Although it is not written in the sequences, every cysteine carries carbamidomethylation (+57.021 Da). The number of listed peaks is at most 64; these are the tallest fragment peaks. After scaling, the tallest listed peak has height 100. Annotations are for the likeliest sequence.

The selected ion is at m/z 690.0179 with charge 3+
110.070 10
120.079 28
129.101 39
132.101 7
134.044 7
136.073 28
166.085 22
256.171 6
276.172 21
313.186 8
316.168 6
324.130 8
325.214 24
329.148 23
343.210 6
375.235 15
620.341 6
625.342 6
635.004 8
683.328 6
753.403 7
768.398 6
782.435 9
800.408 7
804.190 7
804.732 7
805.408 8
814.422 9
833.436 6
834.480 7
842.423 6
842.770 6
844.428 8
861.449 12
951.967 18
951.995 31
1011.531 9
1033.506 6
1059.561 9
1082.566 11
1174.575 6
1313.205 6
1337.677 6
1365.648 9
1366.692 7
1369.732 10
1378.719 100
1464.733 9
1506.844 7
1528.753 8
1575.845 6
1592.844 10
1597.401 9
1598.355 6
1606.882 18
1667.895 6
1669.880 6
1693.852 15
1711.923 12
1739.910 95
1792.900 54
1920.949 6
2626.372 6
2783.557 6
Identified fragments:
166.09: y1 +F
329.15: y2 +Y
1693.85: y14
1792.90: y15 +V
1920.95: y16 +K
276.17: b2 +FK
375.24: b3 +V
844.43: b8
753.40: b13++
1739.91: b15 +YA
952.00: b16++ +Y
861.45: b15-H2O++
1711.92: a15
120.08: imm F
136.07: imm Y
Shortlist:
* FKVGPEADKYRLTYAYF | probable
PTMs: none | Elemental formula: C100H142N22O26 | Calculated monoisotopic mass: 2067.0466 Da | Mass error: -7.1 ppm | Share of listed intensity explained: 42% | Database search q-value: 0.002 | From protein: Fibrinogen gamma chain (FGG, P02679) | Residues: 291-307 | Protein's organism: Homo sapiens | Observed mass: 2067.032 Da

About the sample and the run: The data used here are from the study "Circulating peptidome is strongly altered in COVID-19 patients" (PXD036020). The sample comes from Homo sapiens. Proteolytic digestion was not part of the sample preparation. Run on Q Exactive Plus.